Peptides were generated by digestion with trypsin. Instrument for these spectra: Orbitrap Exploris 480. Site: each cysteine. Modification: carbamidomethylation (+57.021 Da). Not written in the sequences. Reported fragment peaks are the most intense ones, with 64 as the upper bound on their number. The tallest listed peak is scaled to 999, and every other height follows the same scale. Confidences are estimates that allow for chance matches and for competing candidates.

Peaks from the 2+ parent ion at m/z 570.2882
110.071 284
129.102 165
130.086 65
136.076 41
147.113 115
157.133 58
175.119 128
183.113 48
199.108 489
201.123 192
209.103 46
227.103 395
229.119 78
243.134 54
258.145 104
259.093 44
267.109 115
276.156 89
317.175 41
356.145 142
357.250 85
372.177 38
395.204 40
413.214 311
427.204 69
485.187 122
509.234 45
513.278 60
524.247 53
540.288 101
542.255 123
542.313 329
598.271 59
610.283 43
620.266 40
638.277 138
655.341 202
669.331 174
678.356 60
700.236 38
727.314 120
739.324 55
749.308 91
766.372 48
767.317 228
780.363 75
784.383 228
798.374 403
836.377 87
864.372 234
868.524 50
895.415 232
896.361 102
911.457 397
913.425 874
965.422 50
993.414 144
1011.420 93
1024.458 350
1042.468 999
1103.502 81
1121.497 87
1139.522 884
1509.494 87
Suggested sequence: EVIEELHDR - 99%
Calculated mass: 1138.5619 Da | Intensity explained: 18% | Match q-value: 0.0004 | Measured neutral mass: 1138.562 Da | Residues the ladder does not order: E1-V2, H7-D8
Identified fragments: y1 +R (175.119); y3 +HD (427.204); y4 +L (540.288); y5 +E (669.331); y6 +E (798.374); y7 +I (911.457); b2 +EV (229.119); y6-H2O (780.363); a2 (201.123); H immonium (110.071)